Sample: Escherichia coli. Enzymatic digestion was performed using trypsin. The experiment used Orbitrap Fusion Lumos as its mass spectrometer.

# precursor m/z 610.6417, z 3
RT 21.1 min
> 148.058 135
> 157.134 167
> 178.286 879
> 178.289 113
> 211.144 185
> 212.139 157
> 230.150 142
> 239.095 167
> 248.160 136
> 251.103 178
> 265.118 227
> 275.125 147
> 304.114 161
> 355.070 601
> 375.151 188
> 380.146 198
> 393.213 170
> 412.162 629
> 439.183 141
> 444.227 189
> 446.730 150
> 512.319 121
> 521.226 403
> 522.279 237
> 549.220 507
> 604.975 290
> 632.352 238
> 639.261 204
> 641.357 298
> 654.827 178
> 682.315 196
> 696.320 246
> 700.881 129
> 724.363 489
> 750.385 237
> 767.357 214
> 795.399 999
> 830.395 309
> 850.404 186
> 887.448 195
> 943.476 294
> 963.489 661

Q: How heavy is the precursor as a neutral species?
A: It is 1828.903 Da, since (m/z − 1.00728) × 3 gives that value.

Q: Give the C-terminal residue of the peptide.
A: Lysine, written K.

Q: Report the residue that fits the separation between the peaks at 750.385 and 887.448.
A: A difference of 137.063 is observed; it matches histidine (H), residue mass 137.059.

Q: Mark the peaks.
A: 248.160: y_2 +TK, 522.279: y_4 +HH, 750.385: y_6 +LD, 887.448: y_7 +H, 444.227: y_7++, 641.357: y_11++, 412.162: b_3 +(pyro)-QYH, 549.220: b_4 +H, 830.395: b_7 +PLA, 943.476: b_8 +I, 654.827: b_11++ +HLD, 230.150: y_2-H2O, 632.352: y_11-H2O++, 700.881: y_12-H2O++, 521.226: a_4

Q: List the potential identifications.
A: (pyro)-QYHHPLAIHLDHHTK (0.90)